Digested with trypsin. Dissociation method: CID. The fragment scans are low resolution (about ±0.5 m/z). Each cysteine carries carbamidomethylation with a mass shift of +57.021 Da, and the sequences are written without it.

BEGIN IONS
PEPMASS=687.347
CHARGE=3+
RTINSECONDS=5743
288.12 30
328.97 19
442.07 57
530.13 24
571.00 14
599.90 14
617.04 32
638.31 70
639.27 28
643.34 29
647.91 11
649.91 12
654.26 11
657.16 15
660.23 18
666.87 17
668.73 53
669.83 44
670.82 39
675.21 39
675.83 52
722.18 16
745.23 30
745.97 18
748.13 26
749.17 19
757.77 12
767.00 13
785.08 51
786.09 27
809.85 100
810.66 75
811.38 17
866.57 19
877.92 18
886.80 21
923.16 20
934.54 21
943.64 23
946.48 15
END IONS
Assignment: [+42.0106]-ATNLEDVPTTDLMSELLR, probability 0.99
PTMs: acetylation on the N-terminus; Theoretical neutral mass: 2059.0143 Da; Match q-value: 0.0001; Measured neutral mass: 2059.019 Da; Order not fixed by the main ion series: A1-T2, D6-V7, P8-L12, E15-L16
Explained peaks: 288.12 is y(2); 328.97 is b(3); 442.07 is b(4); 530.13 is y(4); 571.00 is b(5); 617.04 is y(5); 638.31 is y(11)++; 647.91 is b(12)-H2O++; 657.16 is b(12)++; 722.18 is b(13)++; 745.23 is y(13)++; 748.13 is y(6); 785.08 is b(7); 786.09 is b(7) isotope; 809.85 is y(14)++; 866.57 is y(15)++; 877.92 is b(16)-H2O++; 886.80 is b(16)++; 923.16 is y(16)++; 934.54 is b(17)-H2O++; 943.64 is b(17)++